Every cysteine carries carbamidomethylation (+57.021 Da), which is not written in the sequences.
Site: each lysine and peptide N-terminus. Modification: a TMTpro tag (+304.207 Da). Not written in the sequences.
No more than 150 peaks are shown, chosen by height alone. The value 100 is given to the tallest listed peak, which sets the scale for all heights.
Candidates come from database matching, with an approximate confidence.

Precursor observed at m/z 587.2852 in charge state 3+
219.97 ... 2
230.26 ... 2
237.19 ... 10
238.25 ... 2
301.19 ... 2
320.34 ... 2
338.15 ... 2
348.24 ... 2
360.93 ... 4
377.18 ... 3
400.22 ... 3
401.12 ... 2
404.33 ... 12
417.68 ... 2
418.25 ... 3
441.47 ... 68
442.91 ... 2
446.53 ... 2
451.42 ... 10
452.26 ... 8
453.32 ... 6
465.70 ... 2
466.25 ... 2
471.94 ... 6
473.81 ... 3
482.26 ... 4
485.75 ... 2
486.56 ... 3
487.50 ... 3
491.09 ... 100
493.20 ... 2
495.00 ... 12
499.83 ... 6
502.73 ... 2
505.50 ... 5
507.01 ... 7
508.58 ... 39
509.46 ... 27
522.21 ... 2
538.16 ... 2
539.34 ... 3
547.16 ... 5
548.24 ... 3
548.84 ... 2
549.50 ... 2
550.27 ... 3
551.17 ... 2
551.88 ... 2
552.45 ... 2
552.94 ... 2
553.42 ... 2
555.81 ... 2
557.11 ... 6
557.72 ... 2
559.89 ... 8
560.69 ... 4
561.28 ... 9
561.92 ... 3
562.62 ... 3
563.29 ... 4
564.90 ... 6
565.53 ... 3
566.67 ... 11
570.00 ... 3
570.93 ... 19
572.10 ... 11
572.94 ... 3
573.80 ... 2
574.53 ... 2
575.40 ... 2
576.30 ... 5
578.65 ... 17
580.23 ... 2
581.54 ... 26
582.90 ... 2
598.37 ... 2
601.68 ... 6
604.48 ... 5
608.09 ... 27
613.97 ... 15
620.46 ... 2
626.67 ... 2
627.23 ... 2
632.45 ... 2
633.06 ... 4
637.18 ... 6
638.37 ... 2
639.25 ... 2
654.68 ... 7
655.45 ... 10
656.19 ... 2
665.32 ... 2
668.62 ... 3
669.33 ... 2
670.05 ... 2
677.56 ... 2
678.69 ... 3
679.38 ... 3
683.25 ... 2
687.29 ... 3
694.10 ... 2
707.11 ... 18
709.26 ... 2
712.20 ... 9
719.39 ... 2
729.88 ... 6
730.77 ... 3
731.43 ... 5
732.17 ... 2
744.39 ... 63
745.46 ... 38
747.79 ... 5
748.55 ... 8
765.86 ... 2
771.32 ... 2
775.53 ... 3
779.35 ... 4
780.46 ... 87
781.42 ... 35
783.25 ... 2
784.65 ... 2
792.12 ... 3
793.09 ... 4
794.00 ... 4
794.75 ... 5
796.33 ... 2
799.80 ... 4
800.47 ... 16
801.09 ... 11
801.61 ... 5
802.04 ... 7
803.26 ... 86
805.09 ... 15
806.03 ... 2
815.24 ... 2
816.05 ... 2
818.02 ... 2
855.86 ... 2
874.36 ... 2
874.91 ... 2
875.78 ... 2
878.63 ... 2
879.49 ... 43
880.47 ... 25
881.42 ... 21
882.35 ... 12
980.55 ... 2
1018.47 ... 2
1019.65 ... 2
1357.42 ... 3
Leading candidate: VTCDVHYENYR [almost certain, 99%]
Chemical formula: C70[13C]7H115N19[15N]2O24S; Monoisotopic mass: 1758.8320 Da; Precursor mass error: +1.0 ppm; Bonds covered: 7 of 10
Explained peaks: 491.09 = y7^2; 780.46 = b4; 441.47 = y6^2; 744.39 = y5; 879.49 = b5; 508.58 = b6^2; 745.46 = y5 13C; 781.42 = b4 13C; 880.47 = b5 13C; 404.33 = b1; 712.20 = b9^2; 452.26 = y3; 505.50 = b2; 563.29 = y4-H2O; 980.55 = y7

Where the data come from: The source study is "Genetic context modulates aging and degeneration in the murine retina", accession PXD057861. Material from Mus musculus was analysed. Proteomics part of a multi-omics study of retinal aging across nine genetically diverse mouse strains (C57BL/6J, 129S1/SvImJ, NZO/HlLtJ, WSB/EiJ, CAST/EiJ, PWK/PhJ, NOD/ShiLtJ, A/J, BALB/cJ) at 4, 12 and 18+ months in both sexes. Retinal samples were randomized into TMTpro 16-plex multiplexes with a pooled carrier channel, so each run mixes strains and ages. The sample: material: retina; mixed conditions: nine mouse strains at 4, 12 and 18 months, both sexes, plus pooled carrier channel. Proteins were cut into peptides with trypsin. Recorded with CID fragmentation (instrument: Orbitrap Eclipse). Fragment tolerance: 0.5 m/z.